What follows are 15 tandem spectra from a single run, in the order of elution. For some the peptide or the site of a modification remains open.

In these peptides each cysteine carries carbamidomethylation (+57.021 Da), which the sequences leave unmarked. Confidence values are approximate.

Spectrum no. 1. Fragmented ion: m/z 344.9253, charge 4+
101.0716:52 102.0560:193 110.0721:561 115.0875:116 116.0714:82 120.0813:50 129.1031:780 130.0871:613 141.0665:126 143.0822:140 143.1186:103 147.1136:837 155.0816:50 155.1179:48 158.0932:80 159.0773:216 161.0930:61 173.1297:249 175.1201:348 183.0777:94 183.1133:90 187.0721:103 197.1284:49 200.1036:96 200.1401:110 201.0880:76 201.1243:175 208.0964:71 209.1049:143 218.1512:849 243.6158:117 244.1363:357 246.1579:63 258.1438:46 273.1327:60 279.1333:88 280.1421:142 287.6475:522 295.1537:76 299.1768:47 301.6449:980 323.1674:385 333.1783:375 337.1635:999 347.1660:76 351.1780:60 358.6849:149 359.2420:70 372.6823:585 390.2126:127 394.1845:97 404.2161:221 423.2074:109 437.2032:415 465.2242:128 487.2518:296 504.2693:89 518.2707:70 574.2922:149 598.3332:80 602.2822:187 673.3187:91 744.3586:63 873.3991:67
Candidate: GGAHAAHAAEVADAK selected as M+1 (prob. 0.99)
Explained intensity: 69%
Source protein: Small ribosomal subunit protein eS8 (RPS8A, Q59T44)
Residues: 126-140
Peak identities: Imm-E = 102.0560, Imm-H = 110.0721, internal AA-CO = 115.0875, y1-H2O = 129.1031, y1-NH3 = 130.0871, internal AA = 143.0822, y1 = 147.1136, a3 = 158.0932, internal AD-CO = 159.0773, internal AE-H2O = 183.0777, internal AD = 187.0721, y2-H2O = 200.1401, internal AE = 201.0880, y2-NH3 = 201.1243, internal AH = 209.1049, y2 = 218.1512, internal AHA = 280.1421, b7++ = 301.6449, y3 = 333.1783, b8++ = 337.1635, internal AHAA = 351.1780, b9++ = 372.6823, b5 = 394.1845, y4 = 404.2161, b10++ = 437.2032, b6 = 465.2242, y11-H2O++ = 518.2707, b7 = 602.2822, b8 = 673.3187, b9 = 744.3586, b10 = 873.3991

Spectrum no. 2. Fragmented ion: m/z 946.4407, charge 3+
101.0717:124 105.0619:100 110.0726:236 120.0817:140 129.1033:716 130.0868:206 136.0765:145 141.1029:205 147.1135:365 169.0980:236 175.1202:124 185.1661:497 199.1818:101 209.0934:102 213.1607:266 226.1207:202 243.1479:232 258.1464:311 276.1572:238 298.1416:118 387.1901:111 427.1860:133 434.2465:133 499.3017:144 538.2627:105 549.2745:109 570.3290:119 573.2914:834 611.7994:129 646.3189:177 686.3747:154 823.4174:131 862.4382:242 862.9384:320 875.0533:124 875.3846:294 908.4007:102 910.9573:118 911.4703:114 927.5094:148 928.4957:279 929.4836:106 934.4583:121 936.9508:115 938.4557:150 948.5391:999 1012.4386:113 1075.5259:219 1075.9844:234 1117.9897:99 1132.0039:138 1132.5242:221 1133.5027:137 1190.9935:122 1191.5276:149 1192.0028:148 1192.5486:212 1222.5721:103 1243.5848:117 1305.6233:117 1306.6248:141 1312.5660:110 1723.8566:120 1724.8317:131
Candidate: LVNKDDKDFDMYEFHDHLPAEEK selected as M+2 (prob. 0.95)
Explained intensity: 51%
Source protein: Ceramide very long chain fatty acid hydroxylase (SCS7, Q5A668)
Residues: 107-129
Peak identities: Imm-H = 110.0726, Imm-F = 120.0817, y1-H2O = 129.1033, y1-NH3 = 130.0868, Imm-Y = 136.0765, y1 = 147.1135, a2 = 185.1661, b2 = 213.1607, y2-H2O = 258.1464, y2 = 276.1572, internal PAE = 298.1416, y3-H2O = 387.1901, internal PAEE = 427.1860, y9++ = 538.2627, b5 = 570.3290, y5 = 573.2914, y10++ = 611.7994, y6 = 686.3747, y7 = 823.4174, y21+++ = 875.0533, y21+++ isotope = 875.3846, y8 = 938.4557, b9 = 1075.5259, y17++ = 1075.9844, b18++ = 1132.0039, y18++ = 1133.5027, y19++ = 1190.9935, y10 = 1222.5721

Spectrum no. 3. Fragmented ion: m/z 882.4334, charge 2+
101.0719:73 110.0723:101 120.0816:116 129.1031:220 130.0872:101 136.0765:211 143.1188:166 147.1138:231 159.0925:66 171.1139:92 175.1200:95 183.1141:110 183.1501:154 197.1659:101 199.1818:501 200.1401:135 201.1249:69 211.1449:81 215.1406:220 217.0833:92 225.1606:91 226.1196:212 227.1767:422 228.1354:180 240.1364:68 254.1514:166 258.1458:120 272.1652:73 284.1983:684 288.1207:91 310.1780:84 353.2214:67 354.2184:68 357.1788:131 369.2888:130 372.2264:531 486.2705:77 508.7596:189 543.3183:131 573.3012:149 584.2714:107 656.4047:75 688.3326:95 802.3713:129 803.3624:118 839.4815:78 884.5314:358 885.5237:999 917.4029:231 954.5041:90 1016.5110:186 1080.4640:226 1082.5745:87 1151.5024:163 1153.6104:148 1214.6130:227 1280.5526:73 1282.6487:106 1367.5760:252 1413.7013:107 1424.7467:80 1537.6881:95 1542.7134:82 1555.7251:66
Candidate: ILGISEAYN[+0.9840]NDSNPQK (prob. 0.75) / ILGISEAYNN[+0.9840]DSNPQK (prob. 0.25)
The doubt is over which residue is modified.
Source protein: Aspartate transaminase (AAT1, A0A1D8PHC9)
Residues: 41-56
Peak identities for the leading candidate: Imm-Q = 101.0719, y1-H2O = 129.1031, y1-NH3 = 130.0872, Imm-Y = 136.0765, y1 = 147.1138, a2 = 199.1818, b2 = 227.1767, y2-NH3 = 258.1458, b3 = 284.1983, internal SEA = 288.1207, y3-H2O = 354.2184, y3 = 372.2264, y4 = 486.2705, y5 = 573.3012, y6 = 688.3326, y7 = 802.3713, y8 = 917.4029, y9 = 1080.4640, y10 = 1151.5024, y11 = 1280.5526, y12 = 1367.5760, y14 = 1537.6881

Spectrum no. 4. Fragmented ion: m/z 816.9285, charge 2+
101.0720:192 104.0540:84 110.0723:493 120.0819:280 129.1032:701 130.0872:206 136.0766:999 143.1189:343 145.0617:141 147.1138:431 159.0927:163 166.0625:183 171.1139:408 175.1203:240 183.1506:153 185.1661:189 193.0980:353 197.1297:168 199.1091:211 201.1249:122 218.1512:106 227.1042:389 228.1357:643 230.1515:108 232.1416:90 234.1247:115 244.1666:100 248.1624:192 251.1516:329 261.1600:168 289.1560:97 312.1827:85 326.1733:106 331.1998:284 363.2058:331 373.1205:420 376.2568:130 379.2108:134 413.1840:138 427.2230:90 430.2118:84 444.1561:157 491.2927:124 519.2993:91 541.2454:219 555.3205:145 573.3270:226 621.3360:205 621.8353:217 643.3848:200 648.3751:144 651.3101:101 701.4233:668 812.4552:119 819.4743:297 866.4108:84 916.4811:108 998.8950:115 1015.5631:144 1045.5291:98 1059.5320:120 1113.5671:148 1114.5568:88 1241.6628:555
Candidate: GLGYPEWQPIDTKK selected as M+1 (prob. 0.95)
Explained intensity: 47%
Source protein: Uncharacterized protein (CAALFM_C102650WA, A0A1D8PCU5)
Residues: 30-43
Peak identities: Imm-Q = 101.0720, y1-H2O = 129.1032, y1-NH3 = 130.0872, Imm-Y = 136.0766, a2 = 143.1189, y1 = 147.1138, Imm-W = 159.0927, b2 = 171.1139, b3 = 228.1357, internal PID = 326.1733, y3 = 376.2568, internal PEW = 413.1840, internal PIDT = 427.2230, internal PEWQ = 541.2454, internal PIDTK = 555.3205, y10++ = 621.3360, y10++ isotope = 621.8353, y6 = 701.4233, y7-NH3 = 812.4552, y8 = 1015.5631, y10 = 1241.6628

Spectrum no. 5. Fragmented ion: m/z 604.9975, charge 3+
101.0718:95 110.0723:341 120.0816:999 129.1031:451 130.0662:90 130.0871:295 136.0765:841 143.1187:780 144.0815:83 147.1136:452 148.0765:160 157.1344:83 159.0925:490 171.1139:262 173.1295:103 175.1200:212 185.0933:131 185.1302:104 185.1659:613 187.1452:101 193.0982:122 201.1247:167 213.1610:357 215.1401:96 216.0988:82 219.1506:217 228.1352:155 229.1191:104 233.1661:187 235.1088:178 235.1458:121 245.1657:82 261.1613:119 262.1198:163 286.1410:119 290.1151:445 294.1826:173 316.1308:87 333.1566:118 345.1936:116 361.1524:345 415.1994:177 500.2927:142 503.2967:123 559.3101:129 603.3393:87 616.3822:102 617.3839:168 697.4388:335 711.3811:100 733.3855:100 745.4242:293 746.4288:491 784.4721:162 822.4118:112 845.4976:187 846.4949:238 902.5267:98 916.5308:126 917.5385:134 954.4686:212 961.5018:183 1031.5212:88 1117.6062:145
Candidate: IVLFGNTINEADQHLK selected as M+1 (prob. 0.80)
Peak identities: Imm-Q = 101.0718, Imm-H = 110.0723, Imm-F = 120.0816, y1-H2O = 129.1031, y1-NH3 = 130.0871, y1 = 147.1136, a2 = 185.1659, b2 = 213.1610, y6 = 711.3811, b7 = 745.4242, b7 isotope = 746.4288, y7-H2O = 822.4118, y8 = 954.4686

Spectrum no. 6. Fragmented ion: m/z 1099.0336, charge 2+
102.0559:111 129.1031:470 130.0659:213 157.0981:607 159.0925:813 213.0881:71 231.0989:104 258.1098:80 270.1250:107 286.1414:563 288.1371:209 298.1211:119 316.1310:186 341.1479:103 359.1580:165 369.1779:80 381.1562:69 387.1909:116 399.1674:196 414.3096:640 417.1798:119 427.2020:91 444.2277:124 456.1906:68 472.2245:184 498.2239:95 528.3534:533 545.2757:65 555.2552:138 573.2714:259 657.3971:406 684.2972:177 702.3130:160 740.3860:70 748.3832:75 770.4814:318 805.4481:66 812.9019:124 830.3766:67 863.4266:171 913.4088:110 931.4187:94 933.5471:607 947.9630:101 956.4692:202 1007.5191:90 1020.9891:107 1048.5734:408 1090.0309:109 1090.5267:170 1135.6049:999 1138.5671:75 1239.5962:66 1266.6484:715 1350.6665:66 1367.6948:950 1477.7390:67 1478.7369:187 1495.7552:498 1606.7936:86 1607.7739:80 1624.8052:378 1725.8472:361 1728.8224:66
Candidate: GVEWTEQTMSDYLENPK[+42.0470]K (prob. 0.90)
Mass error: +5.4 ppm
Explained intensity: 92%
Source protein: Cytochrome c (CYC1, P53698)
Residues: 63-80
Peak identities: Imm-E = 102.0559, a2 = 129.1031, b2 = 157.0981, Imm-W = 159.0925, internal TE-H2O = 213.0881, internal TE = 231.0989, internal EQ = 258.1098, internal WT-H2O = 270.1250, b3 = 286.1414, internal WT = 288.1371, internal EW-H2O = 298.1211, internal EW = 316.1310, internal ENP = 341.1479, internal TEQ = 359.1580, internal EWT-H2O = 399.1674, y3 = 414.3096, internal EWT = 417.1798, a4 = 444.2277, b4 = 472.2245, y4 = 528.3534, a5 = 545.2757, b5-H2O = 555.2552, b5 = 573.2714, y5 = 657.3971, b6-H2O = 684.2972, b6 = 702.3130, y12++ = 748.3832, y6 = 770.4814, y13++ = 812.9019, b7 = 830.3766, y14++ = 863.4266, b8-H2O = 913.4088, b8 = 931.4187, y7 = 933.5471, y15-NH3++ = 947.9630, y15++ = 956.4692, y16++ = 1020.9891, y8 = 1048.5734, p-H2O++ = 1090.0309, p-NH3++ = 1090.5267, y9 = 1135.6049, y10 = 1266.6484, y11-NH3 = 1350.6665, y11 = 1367.6948, y12-H2O = 1477.7390, y12-NH3 = 1478.7369, y12 = 1495.7552, y13-H2O = 1606.7936, y13-NH3 = 1607.7739, y13 = 1624.8052, y14 = 1725.8472

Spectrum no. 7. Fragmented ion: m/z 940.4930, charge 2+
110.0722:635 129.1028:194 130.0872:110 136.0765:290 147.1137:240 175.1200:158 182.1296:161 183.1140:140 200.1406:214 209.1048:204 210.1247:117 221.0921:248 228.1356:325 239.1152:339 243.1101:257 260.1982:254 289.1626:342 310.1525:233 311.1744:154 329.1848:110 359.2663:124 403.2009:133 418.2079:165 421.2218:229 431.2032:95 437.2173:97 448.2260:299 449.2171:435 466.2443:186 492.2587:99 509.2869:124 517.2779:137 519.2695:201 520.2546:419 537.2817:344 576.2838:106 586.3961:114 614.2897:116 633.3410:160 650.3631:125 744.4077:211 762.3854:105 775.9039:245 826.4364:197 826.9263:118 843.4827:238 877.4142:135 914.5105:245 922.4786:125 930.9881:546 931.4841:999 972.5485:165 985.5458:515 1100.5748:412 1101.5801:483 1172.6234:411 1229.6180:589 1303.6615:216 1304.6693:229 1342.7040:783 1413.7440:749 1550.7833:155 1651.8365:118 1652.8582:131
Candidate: QVTHALEDAAVNLVEGGR selected as M+1 (prob. 0.99)
Explained intensity: 73%
Source protein: Sterol 24-C-methyltransferase (ERG6, O74198)
Residues: 339-356
Peak identities: Imm-H = 110.0722, y1 = 175.1200, a2 = 200.1406, internal HA = 209.1048, b2-H2O = 210.1247, b2 = 228.1356, internal TH = 239.1152, y3 = 289.1626, internal THA = 310.1525, b3-H2O = 311.1744, b3 = 329.1848, y4 = 418.2079, b4-H2O = 448.2260, b4-NH3 = 449.2171, b4 = 466.2443, a5 = 509.2869, y5 = 517.2779, b5-H2O = 519.2695, b5-NH3 = 520.2546, b5 = 537.2817, b6-NH3 = 633.3410, b6 = 650.3631, y7 = 744.4077, b7-NH3 = 762.3854, y15++ = 775.9039, y16++ = 826.4364, y8 = 843.4827, b8-NH3 = 877.4142, y9 = 914.5105, p-H2O++ = 930.9881, p-NH3++ = 931.4841, y10 = 985.5458, y11 = 1100.5748, y11 isotope = 1101.5801, y12 = 1229.6180, y13 = 1342.7040, y14 = 1413.7440, y15 = 1550.7833, y16 = 1651.8365

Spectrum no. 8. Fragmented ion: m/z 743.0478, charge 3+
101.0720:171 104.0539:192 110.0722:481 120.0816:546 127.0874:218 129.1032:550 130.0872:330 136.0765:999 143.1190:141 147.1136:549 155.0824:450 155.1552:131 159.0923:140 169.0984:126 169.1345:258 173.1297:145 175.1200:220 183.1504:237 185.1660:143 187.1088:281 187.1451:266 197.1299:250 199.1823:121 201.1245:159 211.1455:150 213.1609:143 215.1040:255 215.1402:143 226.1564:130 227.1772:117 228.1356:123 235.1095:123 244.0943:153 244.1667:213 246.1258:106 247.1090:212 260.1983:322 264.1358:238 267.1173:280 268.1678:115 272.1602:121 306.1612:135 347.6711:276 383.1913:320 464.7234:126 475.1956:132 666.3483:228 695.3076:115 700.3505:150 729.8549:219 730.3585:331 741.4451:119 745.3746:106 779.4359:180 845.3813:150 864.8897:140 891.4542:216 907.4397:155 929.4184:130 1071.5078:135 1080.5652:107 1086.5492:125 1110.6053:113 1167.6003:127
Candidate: QYVSPHAYLSSDVIDQYIK selected as M+1 (prob. 0.85)
Explained intensity: 37%
Source protein: Mitochondrial thiamine pyrophosphate carrier 1 (CAALFM_C107820WA, Q5A7A9)
Residues: 180-198
Peak identities: a1 = 101.0720, Imm-H = 110.0722, y1-H2O = 129.1032, y1-NH3 = 130.0872, Imm-Y = 136.0765, y1 = 147.1136, y2 = 260.1983, a2 = 264.1358, b6-H2O++ = 347.6711, b7-H2O++ = 383.1913, b8-H2O++ = 464.7234, y5 = 666.3483, y6 = 779.4359, b8-NH3 = 929.4184, y9 = 1080.5652, y10 = 1167.6003

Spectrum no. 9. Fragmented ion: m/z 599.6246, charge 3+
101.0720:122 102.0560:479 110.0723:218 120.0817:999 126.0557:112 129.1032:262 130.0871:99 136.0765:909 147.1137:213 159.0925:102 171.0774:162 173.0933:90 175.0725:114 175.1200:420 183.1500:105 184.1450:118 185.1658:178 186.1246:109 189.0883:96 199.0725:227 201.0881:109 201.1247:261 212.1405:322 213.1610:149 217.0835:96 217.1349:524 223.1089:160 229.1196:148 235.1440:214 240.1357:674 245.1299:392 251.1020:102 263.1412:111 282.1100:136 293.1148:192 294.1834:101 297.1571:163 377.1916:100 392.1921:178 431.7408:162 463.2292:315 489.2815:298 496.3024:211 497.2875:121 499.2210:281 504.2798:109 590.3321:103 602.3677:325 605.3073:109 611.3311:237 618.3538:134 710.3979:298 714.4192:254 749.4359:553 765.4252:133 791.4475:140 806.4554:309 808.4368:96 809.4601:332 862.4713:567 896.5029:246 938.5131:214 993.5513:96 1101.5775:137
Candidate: ESESYVYEVVDALHR selected as M+1 (prob. 0.99)
Explained intensity: 24%
Source protein: Vacuolar transporter chaperone complex subunit 4 (VTC4, Q59PH5)
Residues: 76-90
Peak identities: a1 = 102.0560, Imm-H = 110.0723, Imm-Y = 136.0765, y1 = 175.1200, a2 = 189.0883, b2-H2O = 199.0725, b2 = 217.0835, y4 = 496.3024, y5 = 611.3311, y6 = 710.3979, y8 = 938.5131, y9 = 1101.5775

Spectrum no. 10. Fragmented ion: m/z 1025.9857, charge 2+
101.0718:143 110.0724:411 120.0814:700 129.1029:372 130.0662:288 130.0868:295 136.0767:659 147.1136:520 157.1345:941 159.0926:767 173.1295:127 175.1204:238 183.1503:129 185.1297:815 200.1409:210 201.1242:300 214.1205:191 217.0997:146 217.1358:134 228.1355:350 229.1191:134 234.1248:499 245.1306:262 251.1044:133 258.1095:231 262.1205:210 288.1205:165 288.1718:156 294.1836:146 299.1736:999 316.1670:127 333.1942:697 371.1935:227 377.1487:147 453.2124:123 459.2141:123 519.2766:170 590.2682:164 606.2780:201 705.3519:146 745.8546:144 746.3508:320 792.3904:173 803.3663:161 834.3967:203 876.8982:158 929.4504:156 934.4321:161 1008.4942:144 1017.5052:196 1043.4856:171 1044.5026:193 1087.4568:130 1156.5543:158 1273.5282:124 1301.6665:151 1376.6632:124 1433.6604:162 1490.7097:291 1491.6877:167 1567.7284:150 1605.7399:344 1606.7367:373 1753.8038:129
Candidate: AINFN[+0.9840]GGGYLNHCLWWK (prob. 0.95)
Mass error: +2.4 ppm
Explained intensity: 64%
Peak identities: Imm-H = 110.0724, Imm-F = 120.0814, y1-H2O = 129.1029, y1-NH3 = 130.0868, Imm-Y = 136.0767, y1 = 147.1136, a2 = 157.1345, Imm-W = 159.0926, b2 = 185.1297, internal IN-CO = 200.1409, internal IN = 228.1355, internal NF-CO = 234.1248, internal NF = 262.1205, b3 = 299.1736, y2-NH3 = 316.1670, y2 = 333.1942, internal NFN[+0.9840] = 377.1487, y3 = 519.2766, y12++ = 745.8546, y5 = 792.3904, y13++ = 803.3663, y14++ = 876.8982, y6 = 929.4504, b10 = 1008.4942, y7 = 1043.4856, y10 = 1376.6632, y12 = 1490.7097, y13 = 1605.7399, y13 isotope = 1606.7367

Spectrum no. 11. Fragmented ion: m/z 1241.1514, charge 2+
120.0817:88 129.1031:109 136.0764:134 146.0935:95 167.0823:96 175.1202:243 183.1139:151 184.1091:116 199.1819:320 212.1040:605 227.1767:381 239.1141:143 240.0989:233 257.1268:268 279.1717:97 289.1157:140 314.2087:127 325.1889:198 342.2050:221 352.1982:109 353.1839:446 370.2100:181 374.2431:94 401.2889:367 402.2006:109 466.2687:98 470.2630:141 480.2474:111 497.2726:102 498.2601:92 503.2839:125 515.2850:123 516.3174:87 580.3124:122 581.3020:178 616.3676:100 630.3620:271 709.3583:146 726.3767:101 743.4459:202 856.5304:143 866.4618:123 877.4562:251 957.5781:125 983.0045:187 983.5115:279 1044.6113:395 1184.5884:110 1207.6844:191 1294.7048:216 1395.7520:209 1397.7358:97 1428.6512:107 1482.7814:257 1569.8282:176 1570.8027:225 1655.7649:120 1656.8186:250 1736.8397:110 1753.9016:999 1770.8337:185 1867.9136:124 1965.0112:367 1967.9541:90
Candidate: LLSSNPNPSSSTSYSTLINDLIR selected as M+2 (prob. 0.99)
Explained intensity: 63%
Source protein: Uncharacterized protein (NSG2, A0A1D8PJM6)
Residues: 207-229
Peak identities: Imm-Y = 136.0764, y1 = 175.1202, internal NP-CO = 184.1091, a2 = 199.1819, internal NP = 212.1040, b2 = 227.1767, internal SSN = 289.1157, b3 = 314.2087, internal DLI = 342.2050, y3 = 401.2889, internal LSSN = 402.2006, b5-H2O = 497.2726, b5-NH3 = 498.2601, b5 = 515.2850, y4 = 516.3174, y5 = 630.3620, b7-NH3 = 709.3583, b7 = 726.3767, y6 = 743.4459, y7 = 856.5304, y16++ = 877.4562, y8 = 957.5781, y18++ = 983.0045, y18++ isotope = 983.5115, y9 = 1044.6113, y10 = 1207.6844, y11 = 1294.7048, y12 = 1395.7520, y13 = 1482.7814, y14 = 1569.8282, b17 = 1736.8397, y16 = 1753.9016, y18 = 1965.0112

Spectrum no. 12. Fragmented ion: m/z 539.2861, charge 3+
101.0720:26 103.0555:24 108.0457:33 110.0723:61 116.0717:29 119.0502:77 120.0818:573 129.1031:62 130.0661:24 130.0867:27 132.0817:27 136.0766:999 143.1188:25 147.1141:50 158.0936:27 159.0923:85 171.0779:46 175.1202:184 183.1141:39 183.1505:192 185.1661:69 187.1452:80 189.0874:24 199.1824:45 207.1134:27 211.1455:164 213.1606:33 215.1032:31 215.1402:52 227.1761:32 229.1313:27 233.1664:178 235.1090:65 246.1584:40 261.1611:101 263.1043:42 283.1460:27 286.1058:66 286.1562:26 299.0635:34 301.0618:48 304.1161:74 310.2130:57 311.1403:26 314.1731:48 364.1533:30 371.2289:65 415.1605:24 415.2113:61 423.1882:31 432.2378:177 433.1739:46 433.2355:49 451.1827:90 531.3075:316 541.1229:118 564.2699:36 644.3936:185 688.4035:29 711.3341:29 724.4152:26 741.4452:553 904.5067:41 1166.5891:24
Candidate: IFSTDFYPLVWAR selected as M+1 (prob. 0.99)
Explained intensity: 80%
Source protein: Ubiquinone biosynthesis monooxygenase COQ6, mitochondrial (COQ6, Q5AHZ4)
Residues: 444-456
Peak identities: Imm-F = 120.0818, Imm-Y = 136.0766, y1-NH3 = 158.0936, Imm-W = 159.0923, internal ST-H2O = 171.0779, y1 = 175.1202, internal PL-CO = 183.1505, internal LV-CO = 185.1661, internal ST = 189.0874, internal FS-CO = 207.1134, internal PL = 211.1455, internal LV = 213.1606, y2-NH3 = 229.1313, a2 = 233.1664, internal FS = 235.1090, y2 = 246.1584, b2 = 261.1611, internal DF = 263.1043, internal FY-CO = 283.1460, internal STD-H2O = 286.1058, internal VW = 286.1562, internal STD = 304.1161, internal PLV = 310.2130, internal FY = 311.1403, internal TDF = 364.1533, y6++ = 371.2289, y3-NH3 = 415.2113, y3 = 432.2378, internal FSTD = 451.1827, y4 = 531.3075, b5 = 564.2699, y5 = 644.3936, b6 = 711.3341, y6-NH3 = 724.4152, y6 = 741.4452, y7 = 904.5067

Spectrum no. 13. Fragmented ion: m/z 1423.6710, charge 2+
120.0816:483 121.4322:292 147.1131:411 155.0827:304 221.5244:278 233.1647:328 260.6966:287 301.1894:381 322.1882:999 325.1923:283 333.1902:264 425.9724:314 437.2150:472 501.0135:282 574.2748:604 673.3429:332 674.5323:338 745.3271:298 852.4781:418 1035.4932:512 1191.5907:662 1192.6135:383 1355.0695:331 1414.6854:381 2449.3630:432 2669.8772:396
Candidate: NWGNDVDQGLEQAQVGVYQAVHDFR selected as M+1 (prob. 0.30) / NWGN[+0.9840]DVDQGLEQAQVGVYQAVHDFR (prob. 0.25) / N[+0.9840]WGNDVDQGLEQAQVGVYQAVHDFR (prob. 0.15) / NWGNDVDQ[+0.9840]GLEQAQVGVYQAVHDFR (prob. 0.05)
The 1 Da shift has two readings: isotope or deamidation.
Peak identities for the leading candidate: Imm-F = 120.0816, y2 = 322.1882, y3 = 437.2150, y4 = 574.2748, y5 = 673.3429, y8 = 1035.4932, y10 = 1191.5907

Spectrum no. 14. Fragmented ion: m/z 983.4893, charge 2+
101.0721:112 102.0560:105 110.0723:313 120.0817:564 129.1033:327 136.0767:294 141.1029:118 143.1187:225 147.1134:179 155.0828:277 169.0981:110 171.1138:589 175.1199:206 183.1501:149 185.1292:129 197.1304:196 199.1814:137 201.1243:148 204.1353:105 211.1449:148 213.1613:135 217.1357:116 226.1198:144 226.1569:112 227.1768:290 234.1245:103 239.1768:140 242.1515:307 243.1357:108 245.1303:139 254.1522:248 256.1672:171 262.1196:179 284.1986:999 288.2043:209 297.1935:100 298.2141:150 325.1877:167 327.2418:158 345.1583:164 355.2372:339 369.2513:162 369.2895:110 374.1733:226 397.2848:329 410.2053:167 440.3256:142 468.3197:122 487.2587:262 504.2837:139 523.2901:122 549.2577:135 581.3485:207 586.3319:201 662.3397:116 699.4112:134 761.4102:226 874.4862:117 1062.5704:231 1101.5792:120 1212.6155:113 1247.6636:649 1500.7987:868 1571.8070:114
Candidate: NFTYFMVGSMGLLSAAGAK selected as M+1 (prob. 0.35)
Peak identities: Imm-F = 120.0817, y1-H2O = 129.1033, Imm-Y = 136.0767, y1 = 147.1134, y2-NH3 = 201.1243, a2 = 234.1245, b2 = 262.1196, b3-H2O = 345.1583, y6-NH3 = 487.2587, y6 = 504.2837, y12 = 1062.5704

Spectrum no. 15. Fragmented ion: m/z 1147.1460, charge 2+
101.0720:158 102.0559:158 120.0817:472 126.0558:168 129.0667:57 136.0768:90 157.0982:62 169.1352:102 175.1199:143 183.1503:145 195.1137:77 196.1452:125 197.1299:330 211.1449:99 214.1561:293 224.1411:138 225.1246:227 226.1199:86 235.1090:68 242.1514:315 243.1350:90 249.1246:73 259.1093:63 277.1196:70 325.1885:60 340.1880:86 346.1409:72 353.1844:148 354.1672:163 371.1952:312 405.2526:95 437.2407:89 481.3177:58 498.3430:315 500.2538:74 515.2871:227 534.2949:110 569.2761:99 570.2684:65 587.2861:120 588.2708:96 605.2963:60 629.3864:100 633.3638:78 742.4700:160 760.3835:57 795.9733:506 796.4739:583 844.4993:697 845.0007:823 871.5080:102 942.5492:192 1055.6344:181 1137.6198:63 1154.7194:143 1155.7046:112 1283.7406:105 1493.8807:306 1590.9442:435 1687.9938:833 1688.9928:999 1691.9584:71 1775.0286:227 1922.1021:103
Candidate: QLEFSPPPIEVLAELMPILR selected as M+1 (prob. 0.99)
Explained intensity: 84%
Source protein: L-lactate dehydrogenase (cytochrome) (CYB2, Q5AKX8)
Residues: 426-445
Peak identities: a1 = 101.0720, Imm-E = 102.0559, Imm-F = 120.0817, y1 = 175.1199, internal PI-CO = 183.1503, internal PP = 195.1137, internal PI = 211.1449, a2 = 214.1561, b2-H2O = 224.1411, b2-NH3 = 225.1246, internal FS = 235.1090, b2 = 242.1514, internal LE = 243.1350, internal EF-CO = 249.1246, internal EF-H2O = 259.1093, internal EF = 277.1196, internal PIE = 340.1880, b3-H2O = 353.1844, b3-NH3 = 354.1672, b3 = 371.1952, internal PPPI = 405.2526, internal PPIE = 437.2407, y4-NH3 = 481.3177, y4 = 498.3430, b4-H2O = 500.2538, internal PPPIE = 534.2949, b5-H2O = 587.2861, b5-NH3 = 588.2708, b5 = 605.2963, y5 = 629.3864, internal PPPIEV = 633.3638, y6 = 742.4700, y14++ = 795.9733, y14++ isotope = 796.4739, y15++ = 844.4993, y15++ isotope = 845.0007, y7 = 871.5080, y8 = 942.5492, y9 = 1055.6344, y11 = 1283.7406, y13 = 1493.8807, y14 = 1590.9442, y15 = 1687.9938, y15 isotope = 1688.9928, y16 = 1775.0286, y17 = 1922.1021

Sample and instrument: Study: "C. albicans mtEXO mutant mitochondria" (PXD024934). Organism(s): Candida albicans. Recorded for this sample: material: isolated mitochondria; extract: FASP trypsin digest. Digestion enzyme: trypsin. Instrument and fragmentation method: LTQ Orbitrap Elite, HCD.